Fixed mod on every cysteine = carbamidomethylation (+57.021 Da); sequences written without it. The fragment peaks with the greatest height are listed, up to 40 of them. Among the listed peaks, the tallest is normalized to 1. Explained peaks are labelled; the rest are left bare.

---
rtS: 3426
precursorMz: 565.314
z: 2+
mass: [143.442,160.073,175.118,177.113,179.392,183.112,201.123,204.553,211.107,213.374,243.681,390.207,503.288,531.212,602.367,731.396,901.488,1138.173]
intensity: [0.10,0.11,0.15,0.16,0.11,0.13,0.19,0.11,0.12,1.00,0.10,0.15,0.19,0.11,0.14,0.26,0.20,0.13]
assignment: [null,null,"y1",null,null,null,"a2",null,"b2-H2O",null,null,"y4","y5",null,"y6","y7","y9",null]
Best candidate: EVGLEVLGSAR
Conf.: 99%
Competing matches: none
PTMs: none; Monoisotopic mass: 1128.6139 Da; Explained intensity: 41%; Backbone bonds with an ion: 6 of 10; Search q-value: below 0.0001; Neutral mass: 1128.613 Da; Order taken from the database: E1-V2, G3-L4, G8-A10

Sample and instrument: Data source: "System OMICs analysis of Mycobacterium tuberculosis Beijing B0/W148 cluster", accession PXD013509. The sample was sourced from Mycobacterium tuberculosis. Recorded for this sample: material: cells; medium: Middlebrook 7H9 with OADC; extract: whole-cell lysate, in-gel trypsin digest. The proteins had been digested by trypsin. Measured on Q Exactive.